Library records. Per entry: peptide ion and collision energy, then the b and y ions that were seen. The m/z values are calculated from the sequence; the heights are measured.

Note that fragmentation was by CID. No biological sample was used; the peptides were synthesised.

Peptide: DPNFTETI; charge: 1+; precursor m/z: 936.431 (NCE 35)
327.130 5 <b3>
362.192 1 <y3>
463.240 1 <y4>
474.198 27 <b4>
575.246 29 <b5>
610.308 6 <y5>
704.289 73 <b6>
724.351 4 <y6>
805.336 100 <b7>
821.404 4 <y7>

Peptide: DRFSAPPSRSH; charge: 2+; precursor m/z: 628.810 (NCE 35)
243.109 2 <y2>
272.135 4 <b2>
289.140 1 <b5^2>
292.151 1 <y5^2>
337.666 1 <b6^2>
340.677 1 <y6^2>
376.196 1 <y7^2>
386.193 1 <b7^2>
399.210 1 <y3>
419.204 1 <b3>
486.242 1 <y4>
506.236 4 <b4>
507.759 16 <b9^2>
551.275 18 <b10^2>
571.297 100 <y10^2>
577.273 11 <b5>
583.295 13 <y5>
674.326 2 <b6>
680.347 18 <y6>
751.385 4 <y7>
771.378 1 <b7>
838.417 5 <y8>
858.410 2 <b8>
985.485 9 <y9>
1014.512 1 <b9>
1101.544 3 <b10>
1141.586 1 <y10>

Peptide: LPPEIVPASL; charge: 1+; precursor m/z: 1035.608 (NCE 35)
290.171 1 <y3>
308.197 1 <b3>
387.224 7 <y4>
437.239 22 <b4>
486.292 5 <y5>
550.324 9 <b5>
599.376 1 <y6>
649.392 100 <b6>
728.419 1 <y7>
746.445 3 <b7>
817.482 8 <b8>
825.472 8 <y8>
904.514 14 <b9>
922.524 10 <y9>

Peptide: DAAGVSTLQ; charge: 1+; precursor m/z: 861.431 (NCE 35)
258.108 1 <b3>
260.160 1 <y2>
315.130 1 <b4>
361.208 2 <y3>
414.198 5 <b5>
448.240 12 <y4>
501.230 5 <b6>
547.309 3 <y5>
602.278 12 <b7>
604.330 10 <y6>
675.367 13 <y7>
715.362 100 <b8>
746.404 28 <y8>

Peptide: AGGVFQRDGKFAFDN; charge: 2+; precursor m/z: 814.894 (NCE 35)
248.088 1 <y2>
285.156 3 <b4>
395.156 4 <y3>
416.209 1 <b8^2>
432.224 3 <b5>
444.720 1 <b9^2>
457.206 1 <y8^2>
466.193 3 <y4>
508.767 2 <b10^2>
535.257 1 <y9^2>
560.283 3 <b6>
582.301 12 <b11^2>
599.286 1 <y10^2>
613.262 6 <y5>
617.820 15 <b12^2>
672.820 5 <y11^2>
691.354 13 <b13^2>
716.384 12 <b7>
722.354 2 <y12^2>
741.357 3 <y6>
748.868 100 <b14^2>
750.865 8 <y13^2>
779.376 4 <y14^2>
798.378 16 <y7>
831.411 31 <b8>
888.432 10 <b9>
913.405 4 <y8>
1016.527 35 <b10>
1069.506 5 <y9>
1163.596 15 <b11>
1197.565 3 <y10>
1234.633 12 <b12>
1344.633 4 <y11>
1381.701 1 <b13>
1443.702 1 <y12>
1496.728 1 <b14>
1500.723 1 <y13>

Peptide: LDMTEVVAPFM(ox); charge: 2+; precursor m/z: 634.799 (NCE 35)
229.118 1 <b2>
313.122 2 <y2>
360.159 1 <b3>
410.174 26 <y3>
461.206 1 <b4>
481.212 96 <y4>
580.280 11 <y5>
590.249 10 <b5>
679.348 10 <y6>
689.317 12 <b6>
788.386 100 <b7>
808.391 1 <y7>
859.423 30 <b8>
909.439 1 <y8>
956.476 1 <b9>
1040.479 1 <y9>
1103.544 2 <b10>

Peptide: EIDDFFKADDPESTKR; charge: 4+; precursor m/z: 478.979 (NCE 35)
152.111 1 <y2^2>
175.119 1 <y1>
202.634 1 <y3^2>
207.450 1 <y5^3>
239.801 1 <y6^3>
243.134 1 <b2>
246.150 1 <y4^2>
278.143 1 <y7^3>
303.214 1 <y2>
310.672 1 <y5^2>
316.486 1 <y8^3>
340.165 10 <y9^3>
358.161 1 <b3>
359.198 24 <y6^2>
382.863 15 <y10^3>
404.262 1 <y3>
416.712 6 <y7^2>
431.886 23 <y11^3>
473.188 1 <b4>
474.225 1 <y8^2>
483.732 1 <b8^2>
491.294 2 <y4>
509.744 11 <y9^2>
519.251 40 <y13^3>
541.245 1 <b9^2>
557.593 100 <y14^3>
573.791 3 <y10^2>
595.288 1 <y15^3>
598.759 5 <b10^2>
620.256 1 <b5>
620.336 1 <y5>
647.285 1 <b11^2>
647.325 1 <y11^2>
711.807 1 <b12^2>
717.389 1 <y6>
755.323 1 <b13^2>
778.373 1 <y13^2>
832.416 1 <y7>
895.420 1 <b7>
947.443 1 <y8>
1018.480 1 <y9>